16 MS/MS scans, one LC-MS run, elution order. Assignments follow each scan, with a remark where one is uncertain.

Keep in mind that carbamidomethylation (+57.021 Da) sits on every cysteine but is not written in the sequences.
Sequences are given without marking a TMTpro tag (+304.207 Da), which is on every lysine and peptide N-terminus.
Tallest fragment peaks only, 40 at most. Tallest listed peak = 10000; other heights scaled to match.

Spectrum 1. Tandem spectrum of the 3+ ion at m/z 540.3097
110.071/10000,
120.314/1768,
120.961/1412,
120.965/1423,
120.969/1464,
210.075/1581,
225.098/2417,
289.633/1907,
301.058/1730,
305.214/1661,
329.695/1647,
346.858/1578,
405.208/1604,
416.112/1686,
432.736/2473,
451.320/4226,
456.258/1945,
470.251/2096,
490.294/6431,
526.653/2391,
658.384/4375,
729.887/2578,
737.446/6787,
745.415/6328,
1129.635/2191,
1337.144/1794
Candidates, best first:
1. GQPASHGQTK, probability 99%
Calculated mass: 1617.9084 Da | Measured neutral mass: 1617.907 Da
Ion assignments:
- immonium H, 110.07
- internal SH, 225.10
- whole tag, 305.21
- b6-H2O 2+, 432.74
- y1, 451.32
- b7 2+, 470.25
- b2, 490.29
- b4, 658.38
- y4, 737.45
- b5, 745.42
- y8, 1129.64

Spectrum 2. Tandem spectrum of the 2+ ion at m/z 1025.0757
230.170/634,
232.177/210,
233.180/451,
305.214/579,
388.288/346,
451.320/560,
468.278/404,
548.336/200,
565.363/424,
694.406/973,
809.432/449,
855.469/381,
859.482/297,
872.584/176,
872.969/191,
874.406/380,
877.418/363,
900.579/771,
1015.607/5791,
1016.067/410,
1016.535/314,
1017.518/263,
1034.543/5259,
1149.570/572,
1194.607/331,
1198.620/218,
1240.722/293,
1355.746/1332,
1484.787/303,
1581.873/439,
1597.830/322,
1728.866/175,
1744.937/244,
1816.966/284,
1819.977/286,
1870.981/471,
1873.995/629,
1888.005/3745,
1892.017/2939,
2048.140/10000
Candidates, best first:
1. YKDPQDENK, probability 99%
Calculated mass: 2048.1360 Da | Measured neutral mass: 2048.137 Da
Ion assignments:
- whole tag, 305.21
- y1, 451.32
- b1, 468.28
- y2-NH3, 548.34
- y2, 565.36
- y3, 694.41
- y4, 809.43
- a2, 872.58
- b2, 900.58
- b3, 1015.61
- p-H2O 2+, 1016.07
- y6-H2O, 1016.54
- y6-NH3, 1017.52
- y6, 1034.54
- y7, 1149.57
- b5, 1240.72
- b6, 1355.75
- b7, 1484.79
- y8, 1581.87

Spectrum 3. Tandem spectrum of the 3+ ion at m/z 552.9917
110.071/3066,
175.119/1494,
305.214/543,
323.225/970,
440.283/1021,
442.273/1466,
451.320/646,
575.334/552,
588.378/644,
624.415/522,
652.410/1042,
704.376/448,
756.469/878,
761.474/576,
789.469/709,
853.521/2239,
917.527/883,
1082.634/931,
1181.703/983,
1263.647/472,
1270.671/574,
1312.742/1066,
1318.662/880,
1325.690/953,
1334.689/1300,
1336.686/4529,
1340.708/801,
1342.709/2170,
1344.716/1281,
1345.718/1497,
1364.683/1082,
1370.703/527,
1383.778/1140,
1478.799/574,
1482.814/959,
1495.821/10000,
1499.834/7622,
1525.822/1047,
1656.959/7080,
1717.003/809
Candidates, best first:
1. SKEEVMAVR, probability 90%
Calculated mass: 1655.9526 Da | Source protein: Ecotropic viral integration site 5-like (Evi5l, A0A0G2K1A4) | Measured neutral mass: 1655.953 Da
Ion assignments:
- y1, 175.12
- whole tag, 305.21
- y5, 575.33
- y6, 704.38
- b4, 1082.63
- b5, 1181.70
- b6, 1312.74
- b7, 1383.78
- p, 1656.96

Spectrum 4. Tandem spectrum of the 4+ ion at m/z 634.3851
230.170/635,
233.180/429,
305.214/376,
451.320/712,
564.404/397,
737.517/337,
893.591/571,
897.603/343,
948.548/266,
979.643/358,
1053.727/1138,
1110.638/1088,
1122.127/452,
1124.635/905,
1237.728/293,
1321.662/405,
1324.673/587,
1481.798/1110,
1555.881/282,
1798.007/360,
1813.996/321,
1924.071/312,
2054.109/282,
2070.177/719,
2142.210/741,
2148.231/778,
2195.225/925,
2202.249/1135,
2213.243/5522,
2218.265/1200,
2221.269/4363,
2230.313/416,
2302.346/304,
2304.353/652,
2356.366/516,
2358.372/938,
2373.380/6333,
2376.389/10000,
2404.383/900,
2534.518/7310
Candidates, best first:
1. KLEEEEDGKLK, probability 90%
Calculated mass: 2533.5109 Da | Source protein: DNA topoisomerase 1 (Top1, Q9WUL0) | Measured neutral mass: 2533.511 Da
Ion assignments:
- whole tag, 305.21
- y1, 451.32
- y2, 564.40
- b1, 737.52
- b3, 979.64
- y4, 1053.73
- b5, 1237.73
- b7, 1481.80
- y8, 1555.88
- y10, 1798.01
- p, 2534.52

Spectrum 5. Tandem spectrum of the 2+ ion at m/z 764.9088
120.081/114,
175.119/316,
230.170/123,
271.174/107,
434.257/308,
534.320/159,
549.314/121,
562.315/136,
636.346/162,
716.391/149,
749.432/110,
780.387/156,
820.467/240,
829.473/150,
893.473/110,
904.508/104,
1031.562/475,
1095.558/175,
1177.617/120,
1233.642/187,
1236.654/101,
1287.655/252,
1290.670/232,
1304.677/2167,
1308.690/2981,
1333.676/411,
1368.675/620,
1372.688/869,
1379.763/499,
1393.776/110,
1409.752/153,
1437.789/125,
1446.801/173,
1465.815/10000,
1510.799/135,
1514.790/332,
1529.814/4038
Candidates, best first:
1. EQM[+15.9949]AISGGFIR, probability 90%
Calculated mass: 1527.8040 Da | Source protein: Synaptosomal-associated protein 25 (Snap25, P60881) | Measured neutral mass: 1527.803 Da
Ion assignments:
- immonium F, 120.08
- y1, 175.12
- y2-NH3, 271.17
- b1, 434.26
- a2, 534.32
- y5, 549.31
- b2, 562.32
- y6, 636.35
- b4-CH4SO, 716.39
- y7, 749.43
- b4, 780.39
- y8, 820.47
- b5-CH4SO, 829.47
- b5, 893.47
- y10-CH4SO, 1031.56
- y10, 1095.56
- b9-CH4SO, 1177.62

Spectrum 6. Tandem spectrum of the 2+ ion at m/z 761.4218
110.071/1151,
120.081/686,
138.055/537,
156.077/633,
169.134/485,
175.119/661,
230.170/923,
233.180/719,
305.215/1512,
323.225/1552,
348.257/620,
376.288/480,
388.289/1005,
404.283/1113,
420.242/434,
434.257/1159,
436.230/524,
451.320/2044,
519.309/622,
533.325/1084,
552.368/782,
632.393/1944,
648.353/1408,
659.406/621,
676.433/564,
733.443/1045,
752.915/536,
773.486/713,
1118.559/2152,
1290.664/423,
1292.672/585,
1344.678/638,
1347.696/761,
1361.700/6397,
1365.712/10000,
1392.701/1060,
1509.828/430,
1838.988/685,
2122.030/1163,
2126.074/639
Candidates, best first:
1. VGSVNPVENFR, probability 75%
2. VEISLNGSWGR, probability 10%
3. none of these, probability 15%
Measured neutral mass: 1520.829 Da
Ion assignments (best match):
- immonium F, 120.08
- y1, 175.12
- whole tag, 305.22
- a1, 376.29
- b1, 404.28
- y3, 436.23
- p-NH3 2+, 752.92
- y10, 1118.56

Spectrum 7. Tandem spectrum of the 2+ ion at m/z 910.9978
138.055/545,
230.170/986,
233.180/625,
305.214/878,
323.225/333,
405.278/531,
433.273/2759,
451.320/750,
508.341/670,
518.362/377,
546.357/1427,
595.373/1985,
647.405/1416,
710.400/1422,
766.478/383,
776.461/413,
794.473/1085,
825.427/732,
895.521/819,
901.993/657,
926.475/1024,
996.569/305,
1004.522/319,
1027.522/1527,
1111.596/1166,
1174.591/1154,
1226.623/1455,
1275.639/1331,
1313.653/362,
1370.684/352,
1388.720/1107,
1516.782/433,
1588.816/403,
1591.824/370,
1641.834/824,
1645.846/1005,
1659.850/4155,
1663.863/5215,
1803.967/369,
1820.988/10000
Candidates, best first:
1. QLTFTTDDSGK, probability 99%
Calculated mass: 1819.9813 Da | Source protein: Translin-associated protein X (Tsnax, Q9JHB5) | Measured neutral mass: 1819.981 Da
Ion assignments:
- whole tag, 305.21
- a1, 405.28
- b1, 433.27
- y1, 451.32
- y2, 508.34
- a2, 518.36
- b2, 546.36
- y3, 595.37
- b3, 647.41
- y4, 710.40
- a4, 766.48
- b4-H2O, 776.46
- b4, 794.47
- y5, 825.43
- b5, 895.52
- p-H2O 2+, 901.99
- y6, 926.48
- b6, 996.57
- y7, 1027.52
- b7, 1111.60
- y8, 1174.59
- b8, 1226.62
- y9, 1275.64
- b9, 1313.65
- b10, 1370.68
- y10, 1388.72
- p, 1820.99

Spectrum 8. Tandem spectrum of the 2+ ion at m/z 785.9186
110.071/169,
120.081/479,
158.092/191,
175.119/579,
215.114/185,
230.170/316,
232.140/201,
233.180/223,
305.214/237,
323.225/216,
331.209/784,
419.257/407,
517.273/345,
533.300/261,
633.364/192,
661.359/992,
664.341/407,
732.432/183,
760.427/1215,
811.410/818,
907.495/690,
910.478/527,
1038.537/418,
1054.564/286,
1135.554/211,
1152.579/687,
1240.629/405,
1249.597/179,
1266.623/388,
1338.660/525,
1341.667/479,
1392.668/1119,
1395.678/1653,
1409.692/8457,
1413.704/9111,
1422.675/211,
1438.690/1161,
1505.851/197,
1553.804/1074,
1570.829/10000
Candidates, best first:
1. NNQVFFGEVGR, probability 99%
Calculated mass: 1569.8224 Da | Source protein: Mitoguardin 2 (Miga2, A6JTY1) | Measured neutral mass: 1569.823 Da
Ion assignments:
- immonium F, 120.08
- y1-NH3, 158.09
- y1, 175.12
- y2-NH3, 215.11
- y2, 232.14
- whole tag, 305.21
- y3, 331.21
- b1, 419.26
- y5, 517.27
- b2, 533.30
- a3, 633.36
- b3, 661.36
- y6, 664.34
- a4, 732.43
- b4, 760.43
- y7, 811.41
- b5, 907.50
- y8, 910.48
- y9, 1038.54
- b6, 1054.56
- y10-NH3, 1135.55
- y10, 1152.58
- b8, 1240.63
- p, 1570.83

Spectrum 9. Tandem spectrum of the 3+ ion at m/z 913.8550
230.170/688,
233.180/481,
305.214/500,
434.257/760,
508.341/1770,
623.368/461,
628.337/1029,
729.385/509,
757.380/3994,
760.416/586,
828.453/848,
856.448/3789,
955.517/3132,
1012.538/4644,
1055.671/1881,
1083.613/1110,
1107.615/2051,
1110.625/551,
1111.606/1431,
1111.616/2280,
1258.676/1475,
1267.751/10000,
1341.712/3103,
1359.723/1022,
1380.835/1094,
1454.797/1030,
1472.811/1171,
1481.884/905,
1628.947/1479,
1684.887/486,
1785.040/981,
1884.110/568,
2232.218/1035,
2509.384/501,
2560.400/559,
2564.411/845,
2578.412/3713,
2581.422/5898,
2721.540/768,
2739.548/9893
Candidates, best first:
1. EGHEVVGVFTIPDKDGK, probability 99%
Calculated mass: 2738.5425 Da | Measured neutral mass: 2738.543 Da
Ion assignments:
- whole tag, 305.21
- b1, 434.26
- y2, 508.34
- y3, 623.37
- b3, 628.34
- a4, 729.39
- b4, 757.38
- internal PDKD, 760.42
- a5, 828.45
- b5, 856.45
- b6, 955.52
- b7, 1012.54
- y4, 1055.67
- a8, 1083.61
- b15-H2O 2+, 1107.62
- b8, 1111.61
- b9, 1258.68
- y6, 1267.75
- b10-H2O, 1341.71
- b10, 1359.72
- y7, 1380.84
- b11-H2O, 1454.80
- b11, 1472.81
- y8, 1481.88
- y9, 1628.95
- b13, 1684.89
- y11, 1785.04
- y12, 1884.11
- b15, 2232.22
- p, 2739.55

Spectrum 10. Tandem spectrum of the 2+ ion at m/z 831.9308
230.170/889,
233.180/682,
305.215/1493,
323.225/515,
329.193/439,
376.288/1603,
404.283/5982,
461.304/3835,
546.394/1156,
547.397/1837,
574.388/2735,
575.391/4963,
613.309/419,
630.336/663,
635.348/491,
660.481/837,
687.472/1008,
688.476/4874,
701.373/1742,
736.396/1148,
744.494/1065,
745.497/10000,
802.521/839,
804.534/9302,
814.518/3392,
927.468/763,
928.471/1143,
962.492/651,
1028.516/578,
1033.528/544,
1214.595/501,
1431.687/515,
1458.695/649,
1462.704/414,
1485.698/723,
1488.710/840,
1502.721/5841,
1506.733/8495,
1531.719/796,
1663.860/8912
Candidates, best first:
1. GSWTPEAPGFGPR, probability 90%
Calculated mass: 1661.8486 Da | Source protein: Beclin 1-associated autophagy-related key regulator (Atg14, D4A4K3) | Measured neutral mass: 1661.847 Da
Ion assignments:
- whole tag, 305.22
- y3, 329.19
- y6-NH3, 613.31
- y6, 630.34
- b3, 635.35
- y7, 701.37
- b4, 736.40
- y9, 927.47
- b6, 962.49
- y10, 1028.52
- b7, 1033.53
- y11, 1214.60

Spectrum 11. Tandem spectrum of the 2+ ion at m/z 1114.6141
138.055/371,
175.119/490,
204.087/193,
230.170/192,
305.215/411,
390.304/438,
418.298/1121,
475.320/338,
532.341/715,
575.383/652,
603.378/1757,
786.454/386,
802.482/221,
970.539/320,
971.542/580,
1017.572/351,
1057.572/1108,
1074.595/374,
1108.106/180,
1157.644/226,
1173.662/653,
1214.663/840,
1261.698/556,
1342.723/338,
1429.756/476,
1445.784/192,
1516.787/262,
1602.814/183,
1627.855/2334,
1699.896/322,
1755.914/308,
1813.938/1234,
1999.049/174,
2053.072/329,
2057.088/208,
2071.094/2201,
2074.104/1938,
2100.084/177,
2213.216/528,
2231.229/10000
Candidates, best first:
1. LGGAPTSQGVSPSPSAILER, probability 90%
Calculated mass: 2227.2133 Da | Measured neutral mass: 2227.214 Da
Ion assignments:
- y1, 175.12
- whole tag, 305.22
- a1, 390.30
- b1, 418.30
- b2, 475.32
- b3, 532.34
- a4, 575.38
- b4, 603.38
- b15, 1627.86

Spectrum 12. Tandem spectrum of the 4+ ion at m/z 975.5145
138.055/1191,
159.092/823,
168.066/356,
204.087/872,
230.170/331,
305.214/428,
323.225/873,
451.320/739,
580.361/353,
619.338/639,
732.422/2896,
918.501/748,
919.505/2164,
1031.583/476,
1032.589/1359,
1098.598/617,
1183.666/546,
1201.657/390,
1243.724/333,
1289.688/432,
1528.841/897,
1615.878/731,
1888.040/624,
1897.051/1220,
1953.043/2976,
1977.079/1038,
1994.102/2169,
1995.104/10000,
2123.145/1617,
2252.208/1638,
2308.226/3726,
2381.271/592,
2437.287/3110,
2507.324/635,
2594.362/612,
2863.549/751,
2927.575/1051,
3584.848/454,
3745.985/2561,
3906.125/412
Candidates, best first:
1. QDALWISTSSAGAGGAEPPALSPAPASPARPVSPAPGR, probability 60%
2. none of these, probability 40%
Measured neutral mass: 3898.029 Da
Ion assignments:
- immonium W, 159.09
- whole tag, 305.21
- b3, 619.34
- b4, 732.42
- b5, 918.50
- y9-NH3, 919.51
- b6, 1031.58
- b8-H2O, 1201.66
- b9-NH3, 1289.69

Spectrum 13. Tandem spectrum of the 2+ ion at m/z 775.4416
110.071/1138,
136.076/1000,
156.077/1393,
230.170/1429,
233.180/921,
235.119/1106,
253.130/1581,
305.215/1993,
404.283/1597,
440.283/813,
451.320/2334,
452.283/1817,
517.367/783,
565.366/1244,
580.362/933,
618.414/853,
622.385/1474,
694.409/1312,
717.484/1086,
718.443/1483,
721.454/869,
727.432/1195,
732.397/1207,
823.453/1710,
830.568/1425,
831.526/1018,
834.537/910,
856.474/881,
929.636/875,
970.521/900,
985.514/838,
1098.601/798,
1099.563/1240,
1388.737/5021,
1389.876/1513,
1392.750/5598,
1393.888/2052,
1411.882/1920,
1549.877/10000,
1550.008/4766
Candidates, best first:
1. FLEEFEK, probability 99%
Calculated mass: 1548.8685 Da | Measured neutral mass: 1548.869 Da
Ion assignments:
- whole tag, 305.22
- y1, 451.32
- b1, 452.28
- b2, 565.37
- y2, 580.36
- b3, 694.41
- y3, 727.43
- b4, 823.45
- y4, 856.47
- b5, 970.52
- y5, 985.51
- y6, 1098.60
- b6, 1099.56
- p, 1549.88

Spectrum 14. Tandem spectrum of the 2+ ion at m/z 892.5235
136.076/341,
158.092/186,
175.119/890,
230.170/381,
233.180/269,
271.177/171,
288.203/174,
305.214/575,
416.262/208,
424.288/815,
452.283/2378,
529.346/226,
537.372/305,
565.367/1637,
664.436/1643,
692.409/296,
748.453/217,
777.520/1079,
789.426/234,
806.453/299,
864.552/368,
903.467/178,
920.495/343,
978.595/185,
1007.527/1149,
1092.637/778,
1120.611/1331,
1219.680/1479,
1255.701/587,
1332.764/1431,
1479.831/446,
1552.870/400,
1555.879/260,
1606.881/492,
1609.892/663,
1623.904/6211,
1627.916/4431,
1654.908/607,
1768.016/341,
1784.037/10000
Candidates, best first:
1. FIVLSNNYLQIR, probability 99%
Calculated mass: 1783.0317 Da | Source protein: Neural cell adhesion molecule 1 (Ncam1, P13596) | Measured neutral mass: 1783.032 Da
Ion assignments:
- immonium Y, 136.08
- y1-NH3, 158.09
- y1, 175.12
- y2-NH3, 271.18
- y2, 288.20
- whole tag, 305.21
- y3, 416.26
- a1, 424.29
- b1, 452.28
- y4, 529.35
- a2, 537.37
- b2, 565.37
- b3, 664.44
- y5, 692.41
- b4, 777.52
- y6-NH3, 789.43
- y6, 806.45
- b5, 864.55
- y7-NH3, 903.47
- y7, 920.50
- b6, 978.60
- y8, 1007.53
- b7, 1092.64
- y9, 1120.61
- y10, 1219.68
- b8, 1255.70
- y11, 1332.76
- p, 1784.04

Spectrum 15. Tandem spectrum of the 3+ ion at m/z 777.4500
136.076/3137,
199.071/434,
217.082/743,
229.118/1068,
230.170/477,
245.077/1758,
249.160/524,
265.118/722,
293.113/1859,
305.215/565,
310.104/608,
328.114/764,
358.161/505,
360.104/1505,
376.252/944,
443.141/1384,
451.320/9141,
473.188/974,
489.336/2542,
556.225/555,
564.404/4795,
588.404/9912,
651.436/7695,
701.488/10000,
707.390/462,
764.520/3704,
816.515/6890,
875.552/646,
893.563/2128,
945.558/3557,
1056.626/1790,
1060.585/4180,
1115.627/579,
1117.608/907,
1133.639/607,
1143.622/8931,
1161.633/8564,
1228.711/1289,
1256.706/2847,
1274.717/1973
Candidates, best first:
1. ALVIDEDTLYELSLK, probability 99%
Calculated mass: 2329.3278 Da | Measured neutral mass: 2329.328 Da
Ion assignments:
- immonium Y, 136.08
- internal DT-H2O, 199.07
- internal DT, 217.08
- internal ID, 229.12
- internal DE, 245.08
- internal YE-CO, 265.12
- internal YE, 293.11
- whole tag, 305.22
- internal IDE, 358.16
- internal DED, 360.10
- b1, 376.25
- y1, 451.32
- internal IDED, 473.19
- b2, 489.34
- y2, 564.40
- b3, 588.40
- y3, 651.44
- b4, 701.49
- y4, 764.52
- b5, 816.52
- y5-H2O, 875.55
- y5, 893.56
- b6, 945.56
- y6, 1056.63
- b7, 1060.59
- a8, 1133.64
- b8-H2O, 1143.62
- b8, 1161.63
- b9-H2O, 1256.71
- b9, 1274.72

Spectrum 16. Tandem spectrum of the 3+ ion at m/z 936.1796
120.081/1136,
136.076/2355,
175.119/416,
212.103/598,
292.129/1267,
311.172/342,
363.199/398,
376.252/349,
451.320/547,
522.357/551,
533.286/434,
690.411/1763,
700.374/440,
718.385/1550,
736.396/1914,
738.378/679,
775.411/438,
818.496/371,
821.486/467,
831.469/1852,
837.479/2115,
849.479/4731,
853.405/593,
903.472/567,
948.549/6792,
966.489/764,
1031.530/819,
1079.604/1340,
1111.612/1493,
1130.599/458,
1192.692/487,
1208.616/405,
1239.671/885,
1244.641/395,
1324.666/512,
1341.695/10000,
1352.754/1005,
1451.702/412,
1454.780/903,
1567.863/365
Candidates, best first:
1. AWSSIVYQLIPNVQQLEMNLR, probability 99%
Calculated mass: 2805.5172 Da | Measured neutral mass: 2805.517 Da
Ion assignments:
- immonium Y, 136.08
- y1, 175.12
- internal PN, 212.10
- internal YQ, 292.13
- internal PNV, 311.17
- b1, 376.25
- y4, 533.29
- b4-H2O, 718.39
- b4, 736.40
- y6, 775.41
- a5, 821.49
- b5-H2O, 831.47
- b5, 849.48
- y7, 903.47
- b6, 948.55
- y8, 1031.53
- b7, 1111.61
- y9, 1130.60
- b8, 1239.67
- y10, 1244.64
- y11-NH3, 1324.67
- y11, 1341.70
- b9, 1352.75
- y12, 1454.78
- y13, 1567.86

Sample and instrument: The sample analysed here came from Rattus norvegicus. Sample conditions: material: hippocampus; time: aged (70 weeks old at start); tmt mix: ethanol gavage and water gavage rats; fraction: 3. Cleavage enzyme: trypsin. The instrument in this experiment was Q Exactive HF.